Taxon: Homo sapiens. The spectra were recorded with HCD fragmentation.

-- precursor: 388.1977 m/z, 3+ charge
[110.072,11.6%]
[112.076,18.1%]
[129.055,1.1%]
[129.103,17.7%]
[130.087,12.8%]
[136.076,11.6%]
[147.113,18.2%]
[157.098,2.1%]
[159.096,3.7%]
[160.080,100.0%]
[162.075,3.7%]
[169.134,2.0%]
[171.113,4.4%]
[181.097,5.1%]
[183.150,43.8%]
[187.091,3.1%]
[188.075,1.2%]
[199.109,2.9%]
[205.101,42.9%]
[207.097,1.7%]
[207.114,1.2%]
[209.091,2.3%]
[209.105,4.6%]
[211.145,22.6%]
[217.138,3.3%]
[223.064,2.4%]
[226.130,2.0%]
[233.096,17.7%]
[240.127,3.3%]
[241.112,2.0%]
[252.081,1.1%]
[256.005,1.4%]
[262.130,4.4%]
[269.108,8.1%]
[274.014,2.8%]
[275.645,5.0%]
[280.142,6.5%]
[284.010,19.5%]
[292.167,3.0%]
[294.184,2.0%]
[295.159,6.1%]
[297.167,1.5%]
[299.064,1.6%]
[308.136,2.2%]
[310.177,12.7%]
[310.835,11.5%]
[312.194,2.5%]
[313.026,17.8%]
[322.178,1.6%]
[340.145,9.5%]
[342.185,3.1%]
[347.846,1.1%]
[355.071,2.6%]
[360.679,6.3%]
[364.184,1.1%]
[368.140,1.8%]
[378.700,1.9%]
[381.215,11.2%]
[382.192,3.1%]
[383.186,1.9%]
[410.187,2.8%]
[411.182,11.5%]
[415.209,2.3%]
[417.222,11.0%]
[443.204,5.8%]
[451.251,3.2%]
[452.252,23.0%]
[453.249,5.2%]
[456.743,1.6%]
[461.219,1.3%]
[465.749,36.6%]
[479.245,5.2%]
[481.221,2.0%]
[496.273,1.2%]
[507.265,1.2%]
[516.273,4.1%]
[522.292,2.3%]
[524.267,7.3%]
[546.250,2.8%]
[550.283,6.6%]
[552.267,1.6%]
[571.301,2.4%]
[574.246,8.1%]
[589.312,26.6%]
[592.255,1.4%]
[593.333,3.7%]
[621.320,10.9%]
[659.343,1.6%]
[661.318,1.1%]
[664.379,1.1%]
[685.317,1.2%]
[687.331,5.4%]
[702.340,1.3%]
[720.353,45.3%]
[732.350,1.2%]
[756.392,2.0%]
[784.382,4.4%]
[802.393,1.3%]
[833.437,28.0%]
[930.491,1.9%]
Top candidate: MTPLMHAAYK
Confidence: firm
Modifications: none
Formula: C52H83N13O13S2
Calculated monoisotopic mass: 1161.5675 Da
Precursor mass error: +3.3 ppm
Matched intensity: 64%
Protein match: Ankyrin repeat and MYND domain-containing protein 2 (ANKMY2, Q8IV38)
Protein's organism: Homo sapiens
Observed mass: 1161.571 Da
Stretches of unproven order: none
Marked peaks: y6 720.353 | PL-CO internal 183.150 | a2 205.101 | y8²⁺ 465.749 | y7 833.437 | y5 589.312 | y4 452.252 | PL internal 211.145 | y1 147.113 | y1-H2O 129.103 | b2 233.096 | y1-NH3 130.087 | y2 310.177 | imm(Y) 136.076 | imm(H) 110.072 | MHAA internal 411.182 | y8³⁺ 310.835 | y3 381.215 | y7²⁺ 417.222 | PLMHAA internal 621.320 | MHA internal 340.145 | MH internal 269.108 | PLMHA internal 550.283 | HAA internal 280.142 | y6²⁺ 360.679 | y5²⁺ 295.159 | HAAY internal 443.204 | PLMH internal 479.245 | TP-H2O internal 181.097 | HA internal 209.105 | TP-CO internal 171.113 | y9²⁺ 516.273 | precursor-H2O³⁺ 382.192 | PLM internal 342.185 | y2-H2O 292.167 | TP internal 199.109 | TPL internal 312.194 | MH-CO internal 241.112 | TPL-H2O internal 294.184 | y8 930.491 | y9-H2O²⁺ 507.265